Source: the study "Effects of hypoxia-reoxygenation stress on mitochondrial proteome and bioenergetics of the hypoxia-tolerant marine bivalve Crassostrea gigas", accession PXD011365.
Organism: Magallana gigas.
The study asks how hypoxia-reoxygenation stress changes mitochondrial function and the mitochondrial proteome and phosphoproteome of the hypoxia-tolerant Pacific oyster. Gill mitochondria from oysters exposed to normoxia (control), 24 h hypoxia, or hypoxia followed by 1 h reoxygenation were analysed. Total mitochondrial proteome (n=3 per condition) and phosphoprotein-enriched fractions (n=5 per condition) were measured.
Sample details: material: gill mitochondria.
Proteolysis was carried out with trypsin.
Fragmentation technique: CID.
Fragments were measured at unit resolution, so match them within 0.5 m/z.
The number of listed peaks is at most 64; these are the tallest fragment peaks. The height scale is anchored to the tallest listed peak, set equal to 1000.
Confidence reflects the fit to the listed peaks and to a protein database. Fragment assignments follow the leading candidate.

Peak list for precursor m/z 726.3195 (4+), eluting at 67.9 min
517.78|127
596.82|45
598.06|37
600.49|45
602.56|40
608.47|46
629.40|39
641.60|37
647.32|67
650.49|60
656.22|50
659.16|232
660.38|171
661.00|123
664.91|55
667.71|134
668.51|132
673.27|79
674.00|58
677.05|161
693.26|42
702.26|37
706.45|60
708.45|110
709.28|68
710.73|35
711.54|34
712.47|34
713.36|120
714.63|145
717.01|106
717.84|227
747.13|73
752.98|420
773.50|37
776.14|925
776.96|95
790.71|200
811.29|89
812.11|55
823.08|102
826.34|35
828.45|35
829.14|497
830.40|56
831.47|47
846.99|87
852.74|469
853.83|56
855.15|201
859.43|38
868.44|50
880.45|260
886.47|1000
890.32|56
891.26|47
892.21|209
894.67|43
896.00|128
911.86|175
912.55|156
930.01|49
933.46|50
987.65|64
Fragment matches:
517.78	y12+++
647.32	b6
677.05	b13++
752.98	y19+++
776.14	y12++
790.71	y20+++
811.29	y13++
829.14	y21+++
852.74	y22+++
855.15	y14++
886.47	y23+++
911.86	y15++
933.46	b9
Rank 1: DMTADIGKTFNSAPSDDFYYYSEKH (0.99)
PTMs: none
Chemical formula: C129H180N30O45S
Error: +1.7 ppm
Explained intensity: 51%
Bonds covered: 10 of 24
Observed mass: 2901.249 Da